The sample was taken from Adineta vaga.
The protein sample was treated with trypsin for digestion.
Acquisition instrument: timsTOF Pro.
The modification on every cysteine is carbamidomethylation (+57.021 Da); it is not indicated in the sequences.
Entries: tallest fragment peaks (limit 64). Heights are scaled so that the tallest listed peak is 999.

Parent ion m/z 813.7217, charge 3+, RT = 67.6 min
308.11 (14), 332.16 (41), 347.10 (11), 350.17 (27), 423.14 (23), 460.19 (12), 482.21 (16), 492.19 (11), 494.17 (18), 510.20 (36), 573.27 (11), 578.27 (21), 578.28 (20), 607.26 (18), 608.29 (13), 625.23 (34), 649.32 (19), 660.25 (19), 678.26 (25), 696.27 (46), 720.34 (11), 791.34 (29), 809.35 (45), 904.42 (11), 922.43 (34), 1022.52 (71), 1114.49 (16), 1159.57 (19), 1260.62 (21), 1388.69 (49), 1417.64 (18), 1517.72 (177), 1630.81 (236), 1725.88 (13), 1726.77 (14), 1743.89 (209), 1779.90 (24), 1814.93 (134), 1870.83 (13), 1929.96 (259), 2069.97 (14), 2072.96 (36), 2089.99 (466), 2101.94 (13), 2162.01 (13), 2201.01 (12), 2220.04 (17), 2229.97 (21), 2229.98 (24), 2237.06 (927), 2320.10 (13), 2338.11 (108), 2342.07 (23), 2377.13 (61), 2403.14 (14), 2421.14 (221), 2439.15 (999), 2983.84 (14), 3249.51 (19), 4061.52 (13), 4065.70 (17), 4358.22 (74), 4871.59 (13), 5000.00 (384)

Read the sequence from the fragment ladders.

The precursor ion at m/z 813.7217 carries charge 3+, so its neutral mass is 2438.143 Da.

y series | from C-terminus | start H2O + H+ (19.018):
y? 578.28: +559.26 = residues not identified by this step
y? 649.32: +71.04 = A
y? 1022.52: +373.20 = residues not identified by this step
y? 1159.57: +137.05 = H
y? 1260.62: +101.05 = T
y? 1388.69: +128.07 = Q
y? 1517.72: +129.03 = E
y? 1630.81: +113.09 = L/I
y? 1743.89: +113.08 = L/I
y? 1814.93: +71.04 = A
y? 1929.96: +115.03 = D
y? 2089.99: +160.03 = C(+57.02)
y? 2237.06: +147.07 = F
y? 2338.11: +101.05 = T
Taking the last y ion from MH+ leaves 101.04 = T

b ladder, starting at 1.007 for a proton, read from the N-terminus:
b? 350.17: +349.16 = residues not identified by this step
b? 510.20: +160.03 = C(+57.02)
b? 625.23: +115.03 = D
b? 696.27: +71.04 = A
b? 809.35: +113.08 = L/I
b? 922.43: +113.08 = L/I
b? 1417.64: +495.21 = residues not identified by this step

Reading, N- to C-terminus: TTFCDALLEQTH{373.20}A{559.26} (unresolved stretches are given as masses). L = Leu or Ile.

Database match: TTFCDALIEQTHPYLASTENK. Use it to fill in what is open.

The gap of 373.20 is PYL, calculated 373.200.
The gap of 559.26 is STENK, calculated 559.260.
The whole peptide comes to 2438.142 Da, against 2438.143 measured.

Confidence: 99%
Marked peaks:
578.28 → y5
649.32 → y6
1022.52 → y9
1159.57 → y10
1260.62 → y11
1388.69 → y12
1517.72 → y13
1630.81 → y14
1743.89 → y15
1814.93 → y16
1929.96 → y17
2089.99 → y18
2237.06 → y19
2338.11 → y20
350.17 → b3
510.20 → b4
625.23 → b5
696.27 → b6
809.35 → b7
922.43 → b8
1417.64 → b12
1725.88 → y15-H2O
2072.96 → y18-NH3
2220.04 → y19-NH3
2320.10 → y20-H2O
332.16 → b3-H2O
492.19 → b4-H2O
678.26 → b6-H2O
791.34 → b7-H2O
904.42 → b8-H2O
482.21 → a4
2439.15 → p
308.11 → internal FC
347.10 → internal CDA
423.14 → internal FCD
460.19 → internal CDAL
494.17 → internal FCDA